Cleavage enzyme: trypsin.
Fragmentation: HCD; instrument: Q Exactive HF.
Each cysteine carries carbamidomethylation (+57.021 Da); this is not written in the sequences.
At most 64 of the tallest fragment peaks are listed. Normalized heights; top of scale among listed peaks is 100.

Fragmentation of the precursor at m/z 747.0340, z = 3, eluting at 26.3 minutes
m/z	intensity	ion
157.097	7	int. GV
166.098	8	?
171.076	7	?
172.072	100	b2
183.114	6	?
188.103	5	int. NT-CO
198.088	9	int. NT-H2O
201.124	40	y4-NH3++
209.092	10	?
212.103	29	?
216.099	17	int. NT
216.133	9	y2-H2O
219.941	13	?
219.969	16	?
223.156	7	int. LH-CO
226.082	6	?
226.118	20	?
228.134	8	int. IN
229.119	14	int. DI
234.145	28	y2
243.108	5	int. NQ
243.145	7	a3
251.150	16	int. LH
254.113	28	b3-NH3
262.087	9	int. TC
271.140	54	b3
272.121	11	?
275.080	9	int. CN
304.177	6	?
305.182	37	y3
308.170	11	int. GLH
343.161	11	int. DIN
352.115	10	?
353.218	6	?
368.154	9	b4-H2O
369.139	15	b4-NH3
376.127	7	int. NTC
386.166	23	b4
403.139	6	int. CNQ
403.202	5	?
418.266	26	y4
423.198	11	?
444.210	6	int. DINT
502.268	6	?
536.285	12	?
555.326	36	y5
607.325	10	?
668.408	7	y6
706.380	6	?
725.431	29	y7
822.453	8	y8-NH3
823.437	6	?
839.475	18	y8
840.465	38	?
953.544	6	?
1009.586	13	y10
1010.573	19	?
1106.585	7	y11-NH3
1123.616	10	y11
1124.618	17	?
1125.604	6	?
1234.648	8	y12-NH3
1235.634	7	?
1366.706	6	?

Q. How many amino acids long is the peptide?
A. The peptide is 21 residues long.

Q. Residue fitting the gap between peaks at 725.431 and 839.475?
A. It works out to 114.044, which fits asparagine (N) (residue mass 114.043).

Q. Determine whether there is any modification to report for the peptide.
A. Negative.

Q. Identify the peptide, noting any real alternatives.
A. NGVDINTCNQNGLNGLHLASK
Match confidence: 0.99